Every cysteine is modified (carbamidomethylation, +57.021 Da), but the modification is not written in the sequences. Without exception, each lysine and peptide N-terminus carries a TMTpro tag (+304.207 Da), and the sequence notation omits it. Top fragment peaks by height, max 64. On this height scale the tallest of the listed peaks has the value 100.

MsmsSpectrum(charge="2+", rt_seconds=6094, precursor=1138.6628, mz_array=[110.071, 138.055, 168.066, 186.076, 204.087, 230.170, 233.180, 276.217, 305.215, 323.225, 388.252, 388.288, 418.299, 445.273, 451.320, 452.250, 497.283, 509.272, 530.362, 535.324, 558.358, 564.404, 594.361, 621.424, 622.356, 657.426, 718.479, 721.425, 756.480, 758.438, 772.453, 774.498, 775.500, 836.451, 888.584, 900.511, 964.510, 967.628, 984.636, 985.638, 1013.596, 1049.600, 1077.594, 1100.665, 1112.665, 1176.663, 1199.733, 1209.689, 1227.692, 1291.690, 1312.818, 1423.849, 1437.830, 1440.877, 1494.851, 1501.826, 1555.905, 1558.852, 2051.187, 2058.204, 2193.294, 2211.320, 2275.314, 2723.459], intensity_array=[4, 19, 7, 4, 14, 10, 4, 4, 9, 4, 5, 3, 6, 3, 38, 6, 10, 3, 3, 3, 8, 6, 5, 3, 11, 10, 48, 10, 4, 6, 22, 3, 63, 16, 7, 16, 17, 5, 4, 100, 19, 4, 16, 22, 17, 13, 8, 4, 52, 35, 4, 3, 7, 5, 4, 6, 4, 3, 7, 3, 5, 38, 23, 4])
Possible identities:
* M(ox)GLVDQLVDPLGPGIK - 99%
Precursor mass error: +0.2 ppm
Matched intensity: 75%
Order not fixed by the main ion series: none
Interpreted peaks:
  451.320 y1
  564.404 y2
  621.424 y3
  718.479 y4
  775.500 y5
  888.584 y6
  985.638 y7
  1100.665 y8
  1199.733 y9
  1312.818 y10
  1440.877 y11
  1555.905 y12
  452.250 b1
  509.272 b2
  622.356 b3
  721.425 b4
  836.451 b5
  964.510 b6
  1077.594 b7
  1176.663 b8
  1291.690 b9
  1501.826 b11
  1558.852 b12
  1423.849 y11-NH3
  445.273 b2-CH4SO
  558.358 b3-CH4SO
  657.426 b4-CH4SO
  772.453 b5-CH4SO
  900.511 b6-CH4SO
  1013.596 b7-CH4SO
  1112.665 b8-CH4SO
  1227.692 b9-CH4SO
  1437.830 b11-CH4SO
  1494.851 b12-CH4SO
  594.361 a3
  1049.600 a7
  535.324 internal PLGPGI
  305.215 intact tag

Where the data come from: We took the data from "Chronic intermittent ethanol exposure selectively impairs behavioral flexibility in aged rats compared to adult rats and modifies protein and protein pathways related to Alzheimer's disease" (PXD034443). In terms of species, the sample is from Rattus norvegicus. Experimental condition: material: hippocampus; time: young adult (8 weeks old at start); tmt mix: ethanol gavage and water gavage rats; fraction: 7. The protease used was trypsin. Note that the instrument was Q Exactive HF.